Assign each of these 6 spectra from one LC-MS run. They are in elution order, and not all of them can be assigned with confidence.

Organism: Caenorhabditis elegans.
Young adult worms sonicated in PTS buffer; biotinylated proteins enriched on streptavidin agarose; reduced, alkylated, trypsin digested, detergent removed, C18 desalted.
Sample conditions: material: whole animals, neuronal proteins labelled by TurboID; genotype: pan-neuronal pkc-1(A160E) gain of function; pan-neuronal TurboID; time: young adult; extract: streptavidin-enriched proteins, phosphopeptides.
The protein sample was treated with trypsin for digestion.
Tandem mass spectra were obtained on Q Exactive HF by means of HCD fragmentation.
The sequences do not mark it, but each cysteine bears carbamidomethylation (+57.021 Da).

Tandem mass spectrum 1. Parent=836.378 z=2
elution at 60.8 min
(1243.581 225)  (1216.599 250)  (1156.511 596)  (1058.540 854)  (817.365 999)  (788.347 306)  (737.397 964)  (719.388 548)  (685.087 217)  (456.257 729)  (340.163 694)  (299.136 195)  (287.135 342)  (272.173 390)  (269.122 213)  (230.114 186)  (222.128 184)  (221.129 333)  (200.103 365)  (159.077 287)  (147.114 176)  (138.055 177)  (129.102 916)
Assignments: internal-SA 159.077, b2 200.103, internal-SAA 230.114, b3-H2O 269.122, y2 272.173, b3 287.135, internal-SPGG 299.136, b4-H2O 340.163, y4 456.257, y7-H3PO4 719.388, y7 817.365, y11-H3PO4 1058.540, y11 1156.511, y13-H3PO4 1216.599
Possible identities:
- AQSAASPGGQPPS[Phospho]PSPR 0.80
- AQSAASPGGQPPSPS[Phospho]PR 0.10
Protein: cGMP-dependent protein kinase egl-4 (egl-4, O76360)
Position in protein: 122-138

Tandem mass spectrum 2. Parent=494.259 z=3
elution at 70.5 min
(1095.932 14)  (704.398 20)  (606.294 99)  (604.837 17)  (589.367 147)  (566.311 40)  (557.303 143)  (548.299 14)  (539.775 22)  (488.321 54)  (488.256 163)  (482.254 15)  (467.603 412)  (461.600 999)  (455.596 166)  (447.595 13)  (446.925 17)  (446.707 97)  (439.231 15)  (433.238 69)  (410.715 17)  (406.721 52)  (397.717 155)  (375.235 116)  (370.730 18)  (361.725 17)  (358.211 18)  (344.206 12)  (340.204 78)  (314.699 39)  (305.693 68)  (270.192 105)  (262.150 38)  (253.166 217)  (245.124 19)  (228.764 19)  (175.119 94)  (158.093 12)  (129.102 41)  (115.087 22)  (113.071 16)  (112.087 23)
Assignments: imm(R-NH3) 112.087, y1-NH3 158.093, y1 175.119, y2-NH3 245.124, b2-NH3 253.166, y2 262.150, b2 270.192, b5++ 305.693, b6-H3PO4++ 340.204, y3-NH3 358.211, y3 375.235, b7-H3PO4++ 397.717, b7++ 446.707, precursor-H3PO4+++ 461.600, precursor-H2O+++ 488.256, y4 488.321, y10-H3PO4++ 557.303, y5 589.367, b11-H3PO4++ 604.837, y10++ 606.294, y6 704.398
Possible identities:
- LRPSRS[Phospho]DTILSR 0.90
- LRPS[Phospho]RSDTILSR 0.10
Theoretical neutral mass: 1479.7559 Da
Bonds covered: 8 of 11
Protein: Calcineurin-interacting protein 2 (cnp-2, Q9U2D6)
Position in protein: 302-313
Order not shown by the fragments: L1-R2, P3-R5

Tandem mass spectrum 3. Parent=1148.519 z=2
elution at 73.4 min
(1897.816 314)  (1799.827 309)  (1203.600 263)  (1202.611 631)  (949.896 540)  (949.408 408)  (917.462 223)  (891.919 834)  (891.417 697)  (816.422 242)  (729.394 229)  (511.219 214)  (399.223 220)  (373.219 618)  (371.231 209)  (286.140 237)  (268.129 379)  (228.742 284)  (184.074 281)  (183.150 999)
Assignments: b3-H2O 268.129, b3 286.140, a4 371.231, y3 373.219, b4 399.223, y7 729.394, y8 816.422, y9 917.462, y19++ 949.408, y12 1202.611, y19-H3PO4 1799.827, y19 1897.816
Possible identities:
- TSPIPEGGTSS[Phospho]PTSTSPASTPTR 0.60
- TSPIPEGGTS[Phospho]SPTSTSPASTPTR 0.15
- TSPIPEGGT[Phospho]SSPTSTSPASTPTR 0.10
Protein: Rab5 GDP/GTP exchange factor (rabx-5, A0A486WY48)
Position in protein: 89-111

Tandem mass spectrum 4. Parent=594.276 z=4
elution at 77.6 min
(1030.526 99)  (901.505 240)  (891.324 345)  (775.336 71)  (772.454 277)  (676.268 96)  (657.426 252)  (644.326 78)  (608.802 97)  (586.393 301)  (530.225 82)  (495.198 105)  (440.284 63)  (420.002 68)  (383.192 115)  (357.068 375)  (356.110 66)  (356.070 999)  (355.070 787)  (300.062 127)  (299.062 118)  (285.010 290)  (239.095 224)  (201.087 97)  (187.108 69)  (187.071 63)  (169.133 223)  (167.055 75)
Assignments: b2 187.108, internal-PVAD 383.192, internal-PLTK 440.284, y5 586.393, y11++ 608.802, y12++ 644.326, y6 657.426, y7 772.454, b8 891.324, y8 901.505
Possible identities:
- VSS[Phospho]AHEEAPVADAEEDAPLTKK 0.75
- VS[Phospho]SAHEEAPVADAEEDAPLTKK 0.15
Protein: Uncharacterized protein T28D9.1 (T28D9.1, Q10020)
Position in protein: 87-108

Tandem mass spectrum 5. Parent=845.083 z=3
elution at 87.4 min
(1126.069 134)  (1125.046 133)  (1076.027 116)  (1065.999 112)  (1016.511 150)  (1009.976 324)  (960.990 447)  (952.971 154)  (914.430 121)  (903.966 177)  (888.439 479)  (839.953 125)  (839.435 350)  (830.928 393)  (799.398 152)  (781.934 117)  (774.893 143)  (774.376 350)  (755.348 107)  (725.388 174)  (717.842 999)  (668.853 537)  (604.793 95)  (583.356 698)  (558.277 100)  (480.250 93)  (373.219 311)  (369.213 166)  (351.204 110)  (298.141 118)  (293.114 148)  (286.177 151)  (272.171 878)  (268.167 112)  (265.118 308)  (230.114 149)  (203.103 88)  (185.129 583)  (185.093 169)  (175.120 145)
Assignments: y1 175.120, internal-TT-H2O 185.093, b2 185.129, internal-TT 203.103, internal-TQ 230.114, b3-H2O 268.167, y2 272.171, b3 286.177, b4-H2O 369.213, y3 373.219, y5 583.356, y10++ 604.793, y12-H3PO4++ 668.853, y12++ 717.842, y13-H3PO4++ 725.388, y13++ 774.376, y14-H3PO4++ 781.934, y14++ 830.928, y15++ 888.439, y16-H3PO4++ 903.966, y16++ 952.971, y17-H3PO4++ 960.990, y17++ 1009.976, y8-H2O 1016.511, y20-H3PO4++ 1126.069
Possible identities:
- LATTQNEDIIPESSQRS[Phospho]PITPR 0.70
- LATTQNEDIIPES[Phospho]SQRSPITPR 0.15
- LATTQNEDIIPESS[Phospho]QRSPITPR 0.15
Protein: Protein clarinet (cla-1, W6RTA4)
Position in protein: 121-142

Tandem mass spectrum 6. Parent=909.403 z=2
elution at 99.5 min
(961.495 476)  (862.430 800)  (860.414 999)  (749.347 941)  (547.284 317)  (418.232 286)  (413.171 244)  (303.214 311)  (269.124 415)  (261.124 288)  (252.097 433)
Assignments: b3-H3PO4 269.124, y2 303.214, y4 547.284, y6 749.347, precursor-H3PO4++ 860.414, y7 862.430, y8 961.495
Possible identities:
- AQS[Phospho]LDDFVLSDEDRK 0.90
Theoretical neutral mass: 1816.7880 Da
Bonds covered: 5 of 14
Protein: NAD-dependent protein deacetylase sir-2.1 (sir-2.1, Q21921)
Position in protein: 554-568
Order not shown by the fragments: A1-F7, S10-D11, E12-D13, R14-K15